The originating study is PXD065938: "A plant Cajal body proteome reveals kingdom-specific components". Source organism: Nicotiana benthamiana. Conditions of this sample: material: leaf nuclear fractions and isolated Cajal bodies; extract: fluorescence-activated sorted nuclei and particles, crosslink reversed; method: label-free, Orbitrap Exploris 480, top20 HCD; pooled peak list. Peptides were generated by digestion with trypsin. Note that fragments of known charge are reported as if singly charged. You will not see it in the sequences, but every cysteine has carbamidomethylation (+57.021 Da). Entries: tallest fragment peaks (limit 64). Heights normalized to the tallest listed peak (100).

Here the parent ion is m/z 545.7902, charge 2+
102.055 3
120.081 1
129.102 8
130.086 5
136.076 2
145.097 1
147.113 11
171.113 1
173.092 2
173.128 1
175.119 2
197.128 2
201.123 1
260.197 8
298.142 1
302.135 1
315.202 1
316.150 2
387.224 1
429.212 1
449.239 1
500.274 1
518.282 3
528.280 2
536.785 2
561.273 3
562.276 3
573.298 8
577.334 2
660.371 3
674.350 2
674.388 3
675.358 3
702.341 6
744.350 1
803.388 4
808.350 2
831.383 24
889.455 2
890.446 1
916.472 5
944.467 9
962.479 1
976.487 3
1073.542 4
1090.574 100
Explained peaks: 147.113 is y1 +K, 260.197 is y2 +L, 518.282 is y4 +EE, 573.298 is b5, 702.341 is b6 +E, 831.383 is b7 +E, 944.467 is b8 +L, 129.102 is y1-H2O, 130.086 is y1-NH3, 500.274 is y4-H2O, 674.350 is a6, 803.388 is a7, 916.472 is a8, 536.785 is prec-H2O++, 1090.574 is prec, 298.142 is int SLD-H2O, 316.150 is int SLD, 102.055 is immonium E
Proposed peptides: {"RTSLDEELK": "very strong"}
Formula: C45H79N13O18; Monoisotopic mass: 1089.5666 Da; Share of listed intensity explained: 79%; Backbone bonds with an ion: 4 of 8; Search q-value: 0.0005